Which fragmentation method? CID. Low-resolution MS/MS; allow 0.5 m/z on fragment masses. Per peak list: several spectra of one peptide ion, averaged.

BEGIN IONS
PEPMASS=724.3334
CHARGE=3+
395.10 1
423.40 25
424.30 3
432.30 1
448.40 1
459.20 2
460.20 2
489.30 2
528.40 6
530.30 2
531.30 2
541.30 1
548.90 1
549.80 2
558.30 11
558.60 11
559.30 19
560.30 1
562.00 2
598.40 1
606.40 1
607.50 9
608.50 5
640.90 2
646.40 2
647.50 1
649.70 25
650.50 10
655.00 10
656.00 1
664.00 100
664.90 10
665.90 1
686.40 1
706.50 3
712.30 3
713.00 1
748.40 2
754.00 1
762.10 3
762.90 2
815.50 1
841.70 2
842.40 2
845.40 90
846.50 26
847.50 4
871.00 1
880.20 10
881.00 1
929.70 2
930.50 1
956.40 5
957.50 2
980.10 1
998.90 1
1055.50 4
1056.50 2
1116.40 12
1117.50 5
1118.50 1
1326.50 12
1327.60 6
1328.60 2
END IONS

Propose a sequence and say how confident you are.
1. DPTVEREEC(+57.02)PIPVC(+57.02)GQER	0.99

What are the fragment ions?
423.40 is y7^2+ | 489.30 is y4 | 528.40 is y9^2+ | 558.60 is b9^2+ | 607.50 is b10^2+ | 655.00 is b11-18^2+ | 664.00 is b11^2+ | 712.30 is b12^2+ | 762.10 is b13^2+ | 845.40 is y7 | 846.50 is y7 M+1 | 880.20 is y14^2+ | 929.70 is y15^2+ | 956.40 is b8 | 957.50 is b8 M+1 | 1055.50 is y9 | 1056.50 is y9 M+1 | 1116.40 is b9 | 1117.50 is b9 M+1 | 1326.50 is b11

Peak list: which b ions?
b8, b9, b10, b11, b12 and b13.